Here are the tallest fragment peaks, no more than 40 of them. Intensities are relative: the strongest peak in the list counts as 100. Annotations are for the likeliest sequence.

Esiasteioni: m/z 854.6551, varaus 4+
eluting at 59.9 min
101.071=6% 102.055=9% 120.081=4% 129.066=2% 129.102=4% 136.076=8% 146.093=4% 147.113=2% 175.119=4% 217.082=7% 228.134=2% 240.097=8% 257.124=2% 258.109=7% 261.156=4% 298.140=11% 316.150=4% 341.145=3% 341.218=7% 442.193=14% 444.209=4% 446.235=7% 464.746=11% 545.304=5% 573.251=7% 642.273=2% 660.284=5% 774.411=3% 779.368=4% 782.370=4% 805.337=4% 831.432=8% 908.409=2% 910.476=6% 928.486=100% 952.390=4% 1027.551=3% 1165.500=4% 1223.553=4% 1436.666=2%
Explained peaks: y(1) +K (147.113) | y(3) +GG (261.156) | y(5) +GQ (446.235) | y(6) +V (545.304) | y(8) +TQ (774.411) | y(9) +G (831.432) | y(10) +P (928.486) | y(10)(2+) (464.746) | y(11) +V (1027.551) | b(2) +DT (217.082) | b(3) +V (316.150) | b(4) +Q (444.209) | b(5) +E (573.251) | b(6) +S (660.284) | b(8) +YE (952.390) | b(10) +NV (1165.500) | y(1)-18 (129.102) | y(10)-18 (910.476) | b(3)-18 (298.140) | b(6)-18 (642.273) | b(7)-18 (805.337) | internal VQ (228.134) | internal QE-18 (240.097) | internal QE (258.109) | internal PSQE (442.193) | Imm-Q (101.071) | Imm-E (102.055) | Imm-Y (136.076)
Possible identities: {"DTVQESYENVDSLESHIPSQEVPGTQVGQGGK isolated at M+1": 0.85}
Modifications: none
Elemental formula: C143H224N40O57
Backbone bonds with an ion: 15 of 31
Species: Homo sapiens
Observed mass: 3414.591 Da (M+1 peak)

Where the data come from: Biological source: Homo sapiens. Conditions of this sample: strain: U2OS; material: cells; method: Q Exactive HF; fraction: F1. Enzyme: trypsin. Note that fragmentation was by HCD.